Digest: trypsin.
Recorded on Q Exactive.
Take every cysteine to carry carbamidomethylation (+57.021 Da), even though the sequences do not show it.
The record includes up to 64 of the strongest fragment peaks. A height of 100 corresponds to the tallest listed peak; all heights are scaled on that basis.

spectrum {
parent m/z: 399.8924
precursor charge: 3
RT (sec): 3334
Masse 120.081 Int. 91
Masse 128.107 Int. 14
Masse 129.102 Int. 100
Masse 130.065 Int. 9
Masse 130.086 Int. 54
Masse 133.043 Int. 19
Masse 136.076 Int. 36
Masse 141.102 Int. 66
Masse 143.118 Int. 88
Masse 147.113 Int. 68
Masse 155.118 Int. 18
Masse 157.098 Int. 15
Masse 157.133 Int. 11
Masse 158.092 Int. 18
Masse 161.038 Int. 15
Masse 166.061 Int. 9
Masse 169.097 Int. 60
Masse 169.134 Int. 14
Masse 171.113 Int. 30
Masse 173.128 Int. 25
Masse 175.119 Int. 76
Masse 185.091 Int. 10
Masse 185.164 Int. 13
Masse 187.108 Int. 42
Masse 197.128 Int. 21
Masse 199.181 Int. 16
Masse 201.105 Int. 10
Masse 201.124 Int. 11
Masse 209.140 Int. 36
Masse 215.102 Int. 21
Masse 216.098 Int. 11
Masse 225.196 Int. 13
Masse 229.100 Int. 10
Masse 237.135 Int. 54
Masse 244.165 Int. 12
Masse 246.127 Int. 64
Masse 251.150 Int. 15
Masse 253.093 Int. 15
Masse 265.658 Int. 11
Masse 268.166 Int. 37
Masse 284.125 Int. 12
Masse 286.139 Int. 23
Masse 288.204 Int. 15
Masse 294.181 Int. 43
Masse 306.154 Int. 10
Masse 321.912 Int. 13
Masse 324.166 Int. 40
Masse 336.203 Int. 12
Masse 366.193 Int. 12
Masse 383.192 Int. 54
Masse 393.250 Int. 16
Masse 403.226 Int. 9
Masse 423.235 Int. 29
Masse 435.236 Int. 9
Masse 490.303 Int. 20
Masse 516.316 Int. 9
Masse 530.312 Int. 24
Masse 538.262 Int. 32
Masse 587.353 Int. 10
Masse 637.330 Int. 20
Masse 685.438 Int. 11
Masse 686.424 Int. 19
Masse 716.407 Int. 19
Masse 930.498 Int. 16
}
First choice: PAVDVSVHVFK
Confidence: high, 99%
Elemental formula: C56H88N14O15
Calculated monoisotopic mass: 1196.6554 Da
Mass error: +0.0 ppm
Matched intensity: 46%
Bonds covered: 8 of 10
Cleavage: one end was not made by the enzyme
Residues the ladder does not order: P1-A2, S6-V7
What each peak is: 120.081 (immonium F), 129.102 (y1-H2O), 130.086 (y1-NH3), 141.102 (a2), 147.113 (y1), 169.097 (b2), 197.128 (y3++), 265.658 (y4++), 268.166 (b3), 286.139 (int AVD), 294.181 (y2), 306.154 (int SVH-H2O), 324.166 (int SVH), 336.203 (int VHV), 383.192 (b4), 393.250 (y3), 423.235 (int VSVH), 530.312 (y4), 716.407 (y6), 930.498 (y8)